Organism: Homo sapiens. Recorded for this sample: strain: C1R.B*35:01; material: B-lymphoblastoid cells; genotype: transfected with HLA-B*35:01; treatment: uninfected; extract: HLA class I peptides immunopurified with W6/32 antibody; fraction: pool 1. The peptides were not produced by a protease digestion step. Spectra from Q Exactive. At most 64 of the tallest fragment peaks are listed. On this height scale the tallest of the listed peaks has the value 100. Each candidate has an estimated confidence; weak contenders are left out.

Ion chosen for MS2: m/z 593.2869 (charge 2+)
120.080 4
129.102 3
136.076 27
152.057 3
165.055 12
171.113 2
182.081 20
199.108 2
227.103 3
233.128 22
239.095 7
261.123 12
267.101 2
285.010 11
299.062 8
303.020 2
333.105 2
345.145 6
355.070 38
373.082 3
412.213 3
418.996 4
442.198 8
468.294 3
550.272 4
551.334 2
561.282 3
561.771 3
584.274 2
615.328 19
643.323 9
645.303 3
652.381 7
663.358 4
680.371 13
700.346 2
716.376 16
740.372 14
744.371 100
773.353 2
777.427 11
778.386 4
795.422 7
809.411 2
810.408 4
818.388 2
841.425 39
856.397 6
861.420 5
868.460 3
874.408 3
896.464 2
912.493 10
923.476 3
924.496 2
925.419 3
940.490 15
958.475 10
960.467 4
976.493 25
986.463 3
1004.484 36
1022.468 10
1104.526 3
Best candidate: TPRLM[Oxidation]EPYY [0.99]
Modified residues: oxidation on M5
Elemental formula: C54H80N12O16S
Error: +4.8 ppm
Share of listed intensity explained: 61%
Peaks accounted for: 744.371 [b6], 841.425 [b7], 1004.484 [b8], 136.076 [immonium Y], 976.493 [a8], 182.081 [y1], 615.328 [b5], 716.376 [a6], 940.490 [b8-CH4SO], 740.372 [internal PRLM[Oxidation]EP], 680.371 [b6-CH4SO], 777.427 [b7-CH4SO], 643.323 [internal PRLM[Oxidation]E], 442.198 [y3], 345.145 [y2], 412.213 [b7-H2O++], 227.103 [internal EP], 468.294 [b4], 561.282 [p-CH4SO++], 171.113 [a2], 551.334 [b5-CH4SO], 584.274 [p-H2O++], 199.108 [b2]
Likely interfering peptide: YPM[Oxidation]DLGGRNF, charge 2, m/z 593.27; its peaks: 261.123 [b2], 550.272 [y5], 663.358 [y6], 778.386 [y7], 925.419 [y8], 1022.468 [y9]